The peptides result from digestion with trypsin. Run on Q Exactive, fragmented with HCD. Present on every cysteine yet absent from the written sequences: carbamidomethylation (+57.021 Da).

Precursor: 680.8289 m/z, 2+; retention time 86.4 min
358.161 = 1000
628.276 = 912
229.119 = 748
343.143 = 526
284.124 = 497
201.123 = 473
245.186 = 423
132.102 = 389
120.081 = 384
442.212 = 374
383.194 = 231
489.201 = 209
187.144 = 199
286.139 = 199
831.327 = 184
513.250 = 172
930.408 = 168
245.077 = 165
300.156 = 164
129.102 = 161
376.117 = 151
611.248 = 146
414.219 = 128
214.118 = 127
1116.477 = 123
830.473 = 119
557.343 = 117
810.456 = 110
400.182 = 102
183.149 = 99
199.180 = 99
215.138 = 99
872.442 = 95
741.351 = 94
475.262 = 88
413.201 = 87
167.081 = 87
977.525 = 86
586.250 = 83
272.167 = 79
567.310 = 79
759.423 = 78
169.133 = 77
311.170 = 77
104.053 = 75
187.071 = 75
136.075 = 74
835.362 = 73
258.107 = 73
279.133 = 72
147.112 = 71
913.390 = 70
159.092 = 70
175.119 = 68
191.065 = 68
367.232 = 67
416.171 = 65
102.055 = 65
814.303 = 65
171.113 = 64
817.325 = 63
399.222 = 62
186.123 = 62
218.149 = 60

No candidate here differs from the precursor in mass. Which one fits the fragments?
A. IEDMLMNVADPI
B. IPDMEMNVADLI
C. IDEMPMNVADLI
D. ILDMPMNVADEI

Candidate C: IDEMPMNVADLI.

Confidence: near certain
Peak labels:
132.102  y1+
245.186  y2+
872.442  y8+
229.119  b2+
358.161  b3+
489.201  b4+
586.250  b5+
831.327  b7+
930.408  b8+
1116.477  b10+
814.303  b7-NH3+
913.390  b8-NH3+
201.123  a2+
286.139  int VAD
300.156  int ADL
343.143  int PMN
376.117  int DEM
399.222  int VADL
400.182  int NVAD
442.212  int PMNV
513.250  int PMNVA
628.276  int PMNVAD
102.055  imm. E
104.053  imm. M